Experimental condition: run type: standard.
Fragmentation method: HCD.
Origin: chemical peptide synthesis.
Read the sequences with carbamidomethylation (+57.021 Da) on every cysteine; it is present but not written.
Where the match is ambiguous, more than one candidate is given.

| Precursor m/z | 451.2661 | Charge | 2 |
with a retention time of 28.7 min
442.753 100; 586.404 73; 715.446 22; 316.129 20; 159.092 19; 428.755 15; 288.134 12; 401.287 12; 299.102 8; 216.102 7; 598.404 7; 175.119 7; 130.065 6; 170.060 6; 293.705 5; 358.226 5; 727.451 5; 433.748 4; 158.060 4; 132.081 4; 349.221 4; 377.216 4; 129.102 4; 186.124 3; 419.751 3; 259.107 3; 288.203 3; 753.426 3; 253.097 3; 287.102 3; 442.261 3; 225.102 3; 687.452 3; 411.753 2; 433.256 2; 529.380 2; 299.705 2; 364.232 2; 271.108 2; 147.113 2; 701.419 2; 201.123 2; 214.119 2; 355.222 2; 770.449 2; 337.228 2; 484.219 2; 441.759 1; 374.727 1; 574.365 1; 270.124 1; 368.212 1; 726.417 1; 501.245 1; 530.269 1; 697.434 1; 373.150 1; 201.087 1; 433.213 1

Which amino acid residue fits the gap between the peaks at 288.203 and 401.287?
Gap 113.084: leucine or isoleucine (L/I), residue mass 113.084.

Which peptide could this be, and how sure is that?
WEGKLLR
ID confidence: almost certain
Also possible: none close

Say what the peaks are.
175.119: y1, 288.203: y2, 401.287: y3, 529.380: y4, 586.404: y5, 293.705: y5++, 715.446: y6, 358.226: y6++, 316.129: b2, 373.150: b3, 501.245: b4, 697.434: y6-H2O, 349.221: y6-H2O++, 484.219: b4-NH3, 288.134: a2, 442.261: prec-H2O++, 442.753: prec-NH3++, 186.124: internal GK, 159.092: immonium W